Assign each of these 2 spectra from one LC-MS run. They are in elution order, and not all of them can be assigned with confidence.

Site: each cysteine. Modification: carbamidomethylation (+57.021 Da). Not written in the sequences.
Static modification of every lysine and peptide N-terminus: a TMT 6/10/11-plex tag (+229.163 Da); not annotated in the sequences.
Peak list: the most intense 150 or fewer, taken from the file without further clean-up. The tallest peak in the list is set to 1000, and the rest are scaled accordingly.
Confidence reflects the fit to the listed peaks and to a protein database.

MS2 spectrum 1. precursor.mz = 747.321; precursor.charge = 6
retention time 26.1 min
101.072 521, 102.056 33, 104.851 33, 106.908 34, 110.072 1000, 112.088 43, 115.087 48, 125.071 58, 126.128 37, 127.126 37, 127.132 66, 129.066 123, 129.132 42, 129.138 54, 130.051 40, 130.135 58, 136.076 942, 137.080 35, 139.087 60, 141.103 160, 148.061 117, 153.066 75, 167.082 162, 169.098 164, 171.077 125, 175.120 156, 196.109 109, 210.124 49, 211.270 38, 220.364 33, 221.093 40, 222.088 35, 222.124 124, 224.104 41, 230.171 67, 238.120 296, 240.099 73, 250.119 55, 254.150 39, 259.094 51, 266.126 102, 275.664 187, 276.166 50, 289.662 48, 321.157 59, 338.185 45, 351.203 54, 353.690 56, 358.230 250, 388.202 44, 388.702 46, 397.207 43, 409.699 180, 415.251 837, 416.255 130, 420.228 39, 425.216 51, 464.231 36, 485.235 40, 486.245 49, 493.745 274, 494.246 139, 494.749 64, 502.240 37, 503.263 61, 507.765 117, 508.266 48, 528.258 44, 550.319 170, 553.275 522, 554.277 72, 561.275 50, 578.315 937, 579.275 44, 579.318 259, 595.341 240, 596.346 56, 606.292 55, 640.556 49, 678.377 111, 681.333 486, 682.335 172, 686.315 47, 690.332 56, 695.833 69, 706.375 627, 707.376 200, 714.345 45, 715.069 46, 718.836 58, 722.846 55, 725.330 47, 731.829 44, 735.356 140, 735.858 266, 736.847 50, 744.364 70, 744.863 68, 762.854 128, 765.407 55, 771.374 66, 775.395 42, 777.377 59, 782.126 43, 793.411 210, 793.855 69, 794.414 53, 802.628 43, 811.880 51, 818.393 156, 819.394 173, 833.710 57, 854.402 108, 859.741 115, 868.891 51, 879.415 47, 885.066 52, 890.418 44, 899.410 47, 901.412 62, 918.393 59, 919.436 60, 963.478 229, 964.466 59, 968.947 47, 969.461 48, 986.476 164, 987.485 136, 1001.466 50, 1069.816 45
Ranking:
  QGYQSTS(+79.97)PALS(+79.97)PT(+79.97)HQNSHYRPSPPHTS(+79.97)PAHQGASYR (possible)
  QGYQST(+79.97)SPALS(+79.97)PT(+79.97)HQNSHYRPSPPHTS(+79.97)PAHQGASYR (unlikely)
The peaks do not settle the modification site.
Peaks accounted for under the best match: 110.072 [Imm-H] | 136.076 [Imm-Y] | 578.315 [b3] | 415.251 [b2] | 706.375 [b4] | 553.275 [y5] | 101.072 [Imm-Q] | 681.333 [y6] | 493.745 [y9^2+] | 579.318 [b3 isotope] | 358.230 [b1] | 963.478 [b7-H3PO4] | 793.411 [b5] | 707.376 [b4 isotope] | 409.699 [y7^2+] | 682.335 [y6 isotope] | 550.319 [a3] | 169.098 [internal PA] | 986.476 [y9] | 141.103 [internal PA-CO] | 175.120 [y1] | 818.393 [y7] | 494.246 [y9^2+ isotope] | 987.485 [y9 isotope] | 416.255 [b2 isotope] | 129.066 [internal GA] | 678.377 [a4] | 266.126 [internal HQ] | 554.277 [y5 isotope] | 744.364 [y14-H3PO4^2+] | 695.833 [y13-H3PO4^2+] | 744.863 [y14-H3PO4^2+ isotope] | 230.171 [cleaved tag] | 127.132 [reporter] | 494.749 [y9^2+ 2nd isotope] | 321.157 [y2-NH3] | 130.135 [reporter] | 765.407 [a5] | 129.138 [reporter] | 794.414 [b5 isotope] | 425.216 [y3] | 969.461 [y9-NH3] | 338.185 [y2] | 528.258 [y10-H3PO4^2+] | 112.088 [Imm-R-NH3] | 775.395 [b5-H2O] | 129.132 [reporter] | 485.235 [y9-NH3^2+] | 221.093 [internal GY] | 127.126 [reporter] | 126.128 [reporter] | 137.080 [Imm-Y isotope]

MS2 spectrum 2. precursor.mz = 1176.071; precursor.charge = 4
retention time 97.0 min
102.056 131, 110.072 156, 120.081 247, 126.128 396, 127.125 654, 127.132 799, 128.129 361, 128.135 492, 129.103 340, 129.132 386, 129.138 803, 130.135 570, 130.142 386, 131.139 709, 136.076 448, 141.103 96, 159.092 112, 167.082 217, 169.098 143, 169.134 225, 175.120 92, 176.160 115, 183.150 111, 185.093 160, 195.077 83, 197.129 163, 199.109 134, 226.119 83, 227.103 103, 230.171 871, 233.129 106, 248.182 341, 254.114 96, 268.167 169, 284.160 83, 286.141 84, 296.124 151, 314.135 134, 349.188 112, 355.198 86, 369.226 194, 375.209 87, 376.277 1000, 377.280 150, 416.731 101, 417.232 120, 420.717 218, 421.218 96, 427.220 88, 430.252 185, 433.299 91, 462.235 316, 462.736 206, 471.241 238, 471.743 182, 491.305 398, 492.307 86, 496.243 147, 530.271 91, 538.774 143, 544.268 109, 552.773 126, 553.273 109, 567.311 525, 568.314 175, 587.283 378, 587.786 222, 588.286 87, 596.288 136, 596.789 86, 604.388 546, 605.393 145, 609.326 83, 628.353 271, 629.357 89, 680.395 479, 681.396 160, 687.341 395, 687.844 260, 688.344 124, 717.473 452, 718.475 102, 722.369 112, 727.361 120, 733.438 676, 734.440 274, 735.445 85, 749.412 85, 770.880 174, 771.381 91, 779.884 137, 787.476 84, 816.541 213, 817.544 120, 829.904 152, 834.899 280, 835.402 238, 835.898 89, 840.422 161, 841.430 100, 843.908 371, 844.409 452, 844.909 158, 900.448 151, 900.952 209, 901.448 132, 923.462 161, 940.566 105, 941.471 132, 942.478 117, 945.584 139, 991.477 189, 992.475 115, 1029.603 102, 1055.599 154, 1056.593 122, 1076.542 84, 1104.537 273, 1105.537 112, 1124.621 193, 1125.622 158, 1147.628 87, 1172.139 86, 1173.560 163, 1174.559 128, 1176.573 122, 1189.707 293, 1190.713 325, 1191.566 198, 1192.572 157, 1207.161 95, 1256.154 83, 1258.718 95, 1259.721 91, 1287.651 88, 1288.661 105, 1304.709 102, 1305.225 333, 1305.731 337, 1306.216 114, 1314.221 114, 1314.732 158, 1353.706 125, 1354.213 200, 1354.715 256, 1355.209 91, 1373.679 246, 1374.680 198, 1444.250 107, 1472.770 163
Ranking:
  AEHICTYSLS(+79.97)PSELPVASVEKDS(+79.97)PES(+79.97)PFEVIIDK (likely)
  AEHICTYSLS(+79.97)PSELPVAS(+79.97)VEKDSPES(+79.97)PFEVIIDK (unlikely)
  AEHICTYSLS(+79.97)PSELPVAS(+79.97)VEKDS(+79.97)PESPFEVIIDK (unlikely)
The peaks do not settle the modification site.
Peaks accounted for under the best match: 376.277 [y1] | 230.171 [cleaved tag] | 129.138 [reporter] | 127.132 [reporter] | 131.139 [reporter] | 127.125 [reporter] | 130.135 [reporter] | 604.388 [y3] | 567.311 [b3] | 128.135 [reporter] | 680.395 [b4] | 844.409 [b13-H3PO4^2+ isotope] | 717.473 [y4] | 136.076 [Imm-Y] | 491.305 [y2] | 126.128 [reporter] | 687.341 [b10-H3PO4^2+] | 129.132 [reporter] | 130.142 [reporter] | 587.283 [b8-H2O^2+] | 843.908 [b13-H3PO4^2+] | 128.129 [reporter] | 1190.713 [y8 isotope] | 462.235 [b6-H2O^2+] | 1189.707 [y8] | 1104.537 [b7] | 687.844 [b10-H3PO4^2+ isotope] | 1354.715 [y20-H3PO4^2+ 2nd isotope] | 120.081 [Imm-F] | 1373.679 [b10-H3PO4] | 471.241 [b6^2+] | 169.134 [internal PV-CO] | 587.786 [b8-H2O^2+ isotope] | 420.717 [b5^2+] | 167.082 [internal PS-H2O] | 816.541 [y5] | 900.952 [b14-H3PO4^2+ isotope] | 462.736 [b6-H2O^2+ isotope] | 1354.213 [y20-H3PO4^2+ isotope] | 1191.566 [b8] | 1374.680 [b10-H3PO4 isotope] | 430.252 [b2] | 471.743 [b6^2+ isotope] | 568.314 [b3 isotope] | 268.167 [internal PVA] | 1173.560 [b8-H2O] | 197.129 [internal PV] | 923.462 [b6-H2O] | 840.422 [b5] | 681.396 [b4 isotope] | 185.093 [internal PS] | 844.909 [b13-H3PO4^2+ 2nd isotope] | 1192.572 [b8 isotope] | 110.072 [Imm-H] | 900.448 [b14-H3PO4^2+] | 296.124 [internal PSE-H2O] | 377.280 [y1 isotope] | 605.393 [y3 isotope] | 945.584 [y6] | 596.288 [b8^2+] | 314.135 [internal PSE] | 199.109 [internal PE-CO] | 941.471 [b6] | 901.448 [b14-H3PO4^2+ 2nd isotope] | 102.056 [Imm-E] | 1174.559 [b8-H2O isotope] | 552.773 [b7^2+] | 1353.706 [y20-H3PO4^2+] | 688.344 [b10-H3PO4^2+ 2nd isotope] | 817.544 [y5 isotope] | 942.478 [b6 isotope] | 1105.537 [b7 isotope] | 553.273 [b7^2+ isotope] | 227.103 [internal PE] | 718.475 [y4 isotope] | 841.430 [b5 isotope] | 421.218 [b5^2+ isotope] | 1258.718 [y9-H3PO4] | 1259.721 [y9-H3PO4 isotope] | 1355.209 [y20-H3PO4^2+ 3rd isotope] | 427.220 [internal PSEL] | 588.286 [b8-H2O^2+ 2nd isotope] | 355.198 [internal PVAS] | 596.789 [b8^2+ isotope] | 492.307 [y2 isotope] | 1076.542 [a7] | 284.160 [b3^2+]

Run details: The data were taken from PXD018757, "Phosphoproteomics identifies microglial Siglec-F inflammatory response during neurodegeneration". The sample was obtained from Mus musculus. Conditions of this sample: method: TMT labelled, phosphopeptide enrichment, LC-MS/MS. The peptides come from proteins digested with trypsin. Which fragmentation method? HCD.